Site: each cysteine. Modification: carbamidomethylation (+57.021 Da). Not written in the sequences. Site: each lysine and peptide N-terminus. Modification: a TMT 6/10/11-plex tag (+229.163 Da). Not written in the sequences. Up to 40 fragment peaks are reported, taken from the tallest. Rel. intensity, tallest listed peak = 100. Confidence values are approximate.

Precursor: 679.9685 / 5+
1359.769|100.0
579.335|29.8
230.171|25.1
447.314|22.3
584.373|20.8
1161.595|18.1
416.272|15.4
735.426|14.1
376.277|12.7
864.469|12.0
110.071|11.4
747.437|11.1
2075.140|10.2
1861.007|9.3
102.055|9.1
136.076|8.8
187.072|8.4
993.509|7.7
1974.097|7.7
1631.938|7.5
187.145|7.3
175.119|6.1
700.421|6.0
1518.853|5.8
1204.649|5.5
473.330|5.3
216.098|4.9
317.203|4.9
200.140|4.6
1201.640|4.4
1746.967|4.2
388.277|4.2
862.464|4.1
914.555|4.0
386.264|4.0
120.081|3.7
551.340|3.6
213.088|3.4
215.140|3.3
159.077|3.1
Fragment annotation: y1 +K 376.28 | y2 +A 447.31 | y3 +H 584.37 | y4 +Y 747.44 | y5 +D 862.46 | y8 +PAM 1161.60 | y9 +K 1518.85 | y10 +L 1631.94 | y11 +D 1746.97 | y12 +N 1861.01 | y13 +L 1974.10 | y14 +T 2075.14 | b1 +S 317.20 | b2 +V 416.27 | b3 +Y 579.34 | b5 +VG 735.43 | b6 +E 864.47 | b7 +E 993.51 | a2 388.28 | a3 551.34 | int GE-CO 159.08 | int GE 187.07 | int IT-CO 187.15 | int IT 215.14 | int TN 216.10 | int NDLK 700.42 | Imm-E 102.06 | Imm-H 110.07 | Imm-Y 136.08 | cleaved tag 230.17
Putative peptide: SVYVGEETNITLNDLKPAMDYHAK - very strong
PTMs: only the fixed ones
Explained intensity: 69%
From protein: Fibronectin type-III domain-containing protein 3A (FNDC3A, Q9Y2H6)
Species: Homo sapiens
Stretches of unproven order: V4-G5, T8-I10, P17-M19

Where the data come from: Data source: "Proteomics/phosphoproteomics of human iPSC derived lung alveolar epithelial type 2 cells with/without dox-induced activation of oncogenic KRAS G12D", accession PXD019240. The sample was obtained from Homo sapiens. Experimental condition: strain: iPSC line with NKX2-1 GFP and SFTPC tdTomato reporters; material: iPSC-derived alveolar epithelial type 2 cells; genotype: doxycycline-inducible KRAS G12D in AAVS1; extract: whole proteome; tmt mix: doxycycline vs vehicle. The protein sample was treated with trypsin for digestion. Recorded on Q Exactive HF-X. Fragments with a clear isotope pattern were recalculated as singly charged ions.